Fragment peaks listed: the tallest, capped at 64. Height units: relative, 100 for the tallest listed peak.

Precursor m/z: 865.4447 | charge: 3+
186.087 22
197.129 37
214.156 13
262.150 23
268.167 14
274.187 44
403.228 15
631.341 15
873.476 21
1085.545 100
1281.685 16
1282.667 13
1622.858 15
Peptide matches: {"NAGGQALSVLTVDSPVPDELLDEVR": "90%"}
Chemical formula: C111H184N30O41
Error: -4.3 ppm
Explained intensity: 73%
Cleavages seen: 6 of 24
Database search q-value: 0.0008
Observed mass: 2593.312 Da
Stretches of unproven order: N1-A2, G3-V16, P17-D18, E19-L20, L21-D22, V24-R25
Marked peaks: 186.087 = b2, 197.129 = internal PV, 274.187 = y2, 403.228 = y3, 631.341 = y5, 873.476 = y7, 1085.545 = y9

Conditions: Biological source: Microbacterium sp. LEw-1055. Enzyme used for proteolysis: trypsin. These spectra were measured on Q Exactive HF.